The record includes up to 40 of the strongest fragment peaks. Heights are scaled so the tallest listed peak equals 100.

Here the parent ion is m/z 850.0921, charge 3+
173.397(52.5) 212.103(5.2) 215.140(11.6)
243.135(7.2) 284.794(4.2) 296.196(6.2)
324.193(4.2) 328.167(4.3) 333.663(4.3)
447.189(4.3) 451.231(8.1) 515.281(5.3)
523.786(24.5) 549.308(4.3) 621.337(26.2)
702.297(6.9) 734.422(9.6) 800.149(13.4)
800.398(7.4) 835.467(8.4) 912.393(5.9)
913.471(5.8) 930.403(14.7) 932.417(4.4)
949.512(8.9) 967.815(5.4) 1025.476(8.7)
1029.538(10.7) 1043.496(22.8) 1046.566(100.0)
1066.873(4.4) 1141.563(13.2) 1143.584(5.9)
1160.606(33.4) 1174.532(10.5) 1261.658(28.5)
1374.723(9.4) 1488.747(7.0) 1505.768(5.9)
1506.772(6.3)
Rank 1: ELVDEDTAGIMLTNPNTLGLFER
Certainty: 99%
Close rivals: n/a
Mods: none
Molecular formula: C110H178N28O39S
Precursor mass error: +0.7 ppm
Matched intensity: 68%
Cleavages seen: 12 of 22
Protein's organism: Ferrimicrobium acidiphilum
Observed mass: 2547.254 Da
Order not shown by the fragments: E1-L2, V3-G9, G19-L20, F21-R23
Ions assigned: 212.103 internal-NP, 215.140 a2, 243.135 b2, 324.193 b3-H2O, 451.231 y3, 523.786 y9^2, 621.337 y5, 734.422 y6, 835.467 y7, 912.393 b9-H2O, 930.403 b9, 949.512 y8, 1025.476 b10-H2O, 1029.538 y9-NH3, 1043.496 b10, 1046.566 y9, 1143.584 y10-NH3, 1160.606 y10, 1174.532 b11, 1261.658 y11, 1488.747 y13-NH3

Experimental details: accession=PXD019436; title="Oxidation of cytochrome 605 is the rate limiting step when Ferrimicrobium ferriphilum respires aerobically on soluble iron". The sample was obtained from Ferrimicrobium acidiphilum DSM 19497. The study asks which respiratory proteins let the acidophilic actinobacterium Ferrimicrobium acidiphilum oxidise extracellular ferrous iron, combining in situ absorbance kinetics on intact cells with genomic and proteomic analysis. For the proteome, a single cell pellet was digested and fractionated offline into 12 fractions, each analysed by LC-MS/MS. Protease for the digest: trypsin. Fragmentation was carried out by HCD, with Orbitrap Fusion as the instrument.